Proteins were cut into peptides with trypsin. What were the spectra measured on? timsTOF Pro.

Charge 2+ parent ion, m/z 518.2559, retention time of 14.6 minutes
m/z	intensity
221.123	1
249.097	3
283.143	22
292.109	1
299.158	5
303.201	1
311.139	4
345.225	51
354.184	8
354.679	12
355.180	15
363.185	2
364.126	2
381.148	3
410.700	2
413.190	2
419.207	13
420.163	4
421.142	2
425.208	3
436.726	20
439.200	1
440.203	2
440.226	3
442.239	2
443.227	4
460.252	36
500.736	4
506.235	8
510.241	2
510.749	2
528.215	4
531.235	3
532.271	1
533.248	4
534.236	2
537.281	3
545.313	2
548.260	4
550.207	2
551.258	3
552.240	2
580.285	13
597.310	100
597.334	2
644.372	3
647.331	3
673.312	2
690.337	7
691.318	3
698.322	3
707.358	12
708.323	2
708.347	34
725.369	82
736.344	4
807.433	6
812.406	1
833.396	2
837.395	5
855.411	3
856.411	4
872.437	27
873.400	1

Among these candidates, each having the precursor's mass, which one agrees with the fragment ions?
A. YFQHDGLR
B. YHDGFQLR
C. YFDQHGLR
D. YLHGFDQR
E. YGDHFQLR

A. b and y ions matched to peaks: 10 for A, 2 for B, 6 for C, 3 for D and 2 for E.

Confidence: very strong, 99%
Ions assigned: 345.23 y3, 460.25 y4, 597.31 y5, 299.16 y5²⁺, 725.37 y6, 363.19 y6²⁺, 872.44 y7, 436.73 y7²⁺, 311.14 b2, 439.20 b3, 442.24 y4-H2O, 443.23 y4-NH3, 580.29 y5-NH3, 707.36 y6-H2O, 708.35 y6-NH3, 354.18 y6-H2O²⁺, 855.41 y7-NH3, 283.14 a2, 413.19 internal-FQH